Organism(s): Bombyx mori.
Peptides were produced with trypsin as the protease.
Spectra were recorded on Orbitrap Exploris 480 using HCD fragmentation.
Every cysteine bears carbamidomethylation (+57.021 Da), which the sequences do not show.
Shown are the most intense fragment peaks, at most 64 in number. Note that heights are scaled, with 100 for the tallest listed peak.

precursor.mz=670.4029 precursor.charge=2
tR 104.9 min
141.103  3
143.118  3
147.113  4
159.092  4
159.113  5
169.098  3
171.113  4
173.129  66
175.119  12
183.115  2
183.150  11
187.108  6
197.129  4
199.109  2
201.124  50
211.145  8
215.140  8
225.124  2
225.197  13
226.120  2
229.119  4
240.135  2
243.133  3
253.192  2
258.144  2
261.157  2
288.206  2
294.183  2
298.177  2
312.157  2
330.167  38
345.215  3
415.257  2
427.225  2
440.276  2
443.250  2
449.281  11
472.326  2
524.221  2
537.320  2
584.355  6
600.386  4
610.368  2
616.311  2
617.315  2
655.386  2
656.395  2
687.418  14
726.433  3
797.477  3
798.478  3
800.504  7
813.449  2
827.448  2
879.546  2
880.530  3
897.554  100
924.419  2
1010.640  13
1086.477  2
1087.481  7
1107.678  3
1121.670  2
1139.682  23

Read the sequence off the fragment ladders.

The precursor's neutral mass is 1338.791 Da, given m/z 670.4029 and charge 2+.

The y series is read from the C-terminus and starts from water plus a proton (19.018):
y1 175.119: +156.101 = R
y2 288.206: +113.087 = L/I
y4 472.326: +184.120 = a gap, perhaps A + L/I
y5 600.386: +128.060 = Q
y6 687.418: +87.032 = S
y7 800.504: +113.086 = L/I
y8 897.554: +97.050 = P
y9 1010.640: +113.086 = L/I
y10 1139.682: +129.042 = E
MH+ - last y ion: 200.12 = a gap, perhaps L/I + S, or T + V

The b ladder begins at 1.007 (a proton) and is read from the N-terminus:
b2 201.124: +200.117 = a gap, perhaps L/I + S, or T + V
b3 330.167: +129.043 = E
b4 443.250: +113.083 = L/I

That gives [gap 200.117]ELPLSQ[gap 184.120]LR; these steps do not settle the rest. L stands for leucine or isoleucine, which have the same mass.

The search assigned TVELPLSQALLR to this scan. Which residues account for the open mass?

200.117 Da is TV, whose residues add up to 200.116.
184.120 Da is AL, whose residues add up to 184.121.
Calculated mass 1338.787 Da; observed 1338.791 Da.

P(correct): 0.99
Peaks accounted for: 175.119 y1; 288.206 y2; 472.326 y4; 600.386 y5; 687.418 y6; 800.504 y7; 897.554 y8; 449.281 y8²⁺; 1010.640 y9; 1139.682 y10; 201.124 b2; 330.167 b3; 443.250 b4; 879.546 y8-H2O; 880.530 y8-NH3; 440.276 y8-H2O²⁺; 1121.670 y10-H2O; 183.115 b2-H2O; 312.157 b3-H2O; 173.129 a2; 415.257 a4; 183.150 internal LP-CO; 211.145 internal LP; 215.140 internal EL-CO; 225.124 internal EL-H2O; 229.119 internal VE; 243.133 internal EL; 298.177 internal PLS